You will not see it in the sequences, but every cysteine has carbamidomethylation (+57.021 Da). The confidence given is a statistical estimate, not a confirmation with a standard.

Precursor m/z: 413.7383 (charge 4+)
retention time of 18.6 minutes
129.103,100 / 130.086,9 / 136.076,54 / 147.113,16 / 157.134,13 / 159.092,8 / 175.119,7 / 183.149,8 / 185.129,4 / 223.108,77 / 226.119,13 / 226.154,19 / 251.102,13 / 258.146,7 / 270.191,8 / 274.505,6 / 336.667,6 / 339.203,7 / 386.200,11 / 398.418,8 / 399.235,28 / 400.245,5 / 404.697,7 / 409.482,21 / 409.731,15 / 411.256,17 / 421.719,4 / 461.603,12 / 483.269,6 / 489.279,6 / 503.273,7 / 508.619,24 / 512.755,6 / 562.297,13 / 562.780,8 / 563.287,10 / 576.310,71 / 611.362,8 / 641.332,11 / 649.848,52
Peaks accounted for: {"129.10": "y1-H2O", "649.85": "y10^2", "508.62": "y12^3", "409.48": "parent-NH3^4", "226.15": "b2", "147.11": "y1", "409.73": "parent-NH3^4 13C", "641.33": "y10-NH3^2", "386.20": "y3-H2O", "130.09": "y1-NH3", "159.09": "immonium W", "258.15": "y2-H2O", "339.20": "PQI internal"}
First choice: KPKPQINQWKQEK [90%]
PTMs: none | Formula: C75H122N22O20 | Calculated monoisotopic mass: 1650.9206 Da | Share of listed intensity explained: 41% | Protein: RNA-binding protein 28 (RBM28, Q9NW13) | Taxon: Homo sapiens | Observed mass: 1650.924 Da | Order not shown by the fragments: P4-E12

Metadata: Taxon: Homo sapiens. Experimental condition: strain: HEK293T; medium: DMEM with 10% fetal calf serum and 2 mM glutamine; method: Q Exactive, HCD, label-free. The protein sample was treated with trypsin for digestion. MS2 fragmentation method: HCD.